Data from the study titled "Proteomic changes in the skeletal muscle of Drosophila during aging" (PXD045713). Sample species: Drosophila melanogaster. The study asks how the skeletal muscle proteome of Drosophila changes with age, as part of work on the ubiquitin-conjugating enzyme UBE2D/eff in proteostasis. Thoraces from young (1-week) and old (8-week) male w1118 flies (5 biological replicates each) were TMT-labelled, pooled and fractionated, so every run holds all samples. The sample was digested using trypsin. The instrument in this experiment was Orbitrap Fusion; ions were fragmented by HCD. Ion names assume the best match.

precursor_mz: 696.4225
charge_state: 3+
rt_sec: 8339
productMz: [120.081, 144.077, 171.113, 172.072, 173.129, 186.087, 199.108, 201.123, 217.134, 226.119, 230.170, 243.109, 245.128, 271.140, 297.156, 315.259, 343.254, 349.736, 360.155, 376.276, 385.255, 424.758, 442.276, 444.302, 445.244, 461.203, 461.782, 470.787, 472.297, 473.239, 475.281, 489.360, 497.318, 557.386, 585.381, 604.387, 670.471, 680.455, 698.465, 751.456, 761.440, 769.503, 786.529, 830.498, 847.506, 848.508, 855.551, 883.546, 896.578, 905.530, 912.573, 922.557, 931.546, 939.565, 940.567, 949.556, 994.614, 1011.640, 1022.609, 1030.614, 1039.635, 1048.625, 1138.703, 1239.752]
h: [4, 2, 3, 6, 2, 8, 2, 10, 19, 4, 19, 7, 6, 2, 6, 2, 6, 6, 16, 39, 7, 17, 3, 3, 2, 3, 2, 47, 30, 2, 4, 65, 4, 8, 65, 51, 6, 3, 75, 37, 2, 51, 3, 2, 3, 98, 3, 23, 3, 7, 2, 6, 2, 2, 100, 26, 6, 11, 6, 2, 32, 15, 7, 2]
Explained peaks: y1 +K(+229.16) 376.276 | y2 +L 489.360 | y3 +D 604.387 | y4 +F 751.456 | y5 +P 848.508 | y5²⁺ 424.758 | y6 +T 949.556 | y6²⁺ 475.281 | y7 +V 1048.625 | b1 +(+229.16)-L 343.254 | b2 +E 472.297 | b3 +I 585.381 | b4 +I 698.465 | b5 +A 769.503 | b6 +N 883.546 | b7 +G 940.567 | b8 +V 1039.635 | b9 +V 1138.703 | b10 +T 1239.752 | y5-H2O 830.498 | y6-H2O 931.546 | y7-H2O 1030.614 | b4-H2O 680.455 | b7-H2O 922.557 | b8-NH3 1022.609 | a1 315.259 | a2 444.302 | a3 557.386 | a4 670.471 | a6 855.551 | a7 912.573 | a8 1011.640 | internal NG-CO 144.077 | internal TP-CO 171.113 | internal NG 172.072 | internal VT-CO 173.129 | internal AN 186.087 | internal TP 199.108 | internal VT 201.123 | internal PF-CO 217.134 | internal ANG 243.109 | internal PF 245.128 | internal NGV 271.140 | internal PFD 360.155 | internal VTPF 445.244 | internal TPFD 461.203 | internal PFDL 473.239 | immonium F 120.081 | whole tag 230.170
Assignment: (+229.16)-LEIIANGVVTPFDLK(+229.16) (confidence 0.99)
Modifications: a TMT 6/10/11-plex tag on the N-terminus and a TMT 6/10/11-plex tag on K15
Elemental formula: C92[13C]8H165N19[15N]2O26
Monoisotopic mass: 2086.2444 Da
Mass error: +0.6 ppm
Share of listed intensity explained: 90%
Backbone bonds with an ion: 14 of 14
Protein: Odorant binding protein c (Obp51a, Q7KE33)
Taxon: Drosophila melanogaster
Observed mass: 2086.246 Da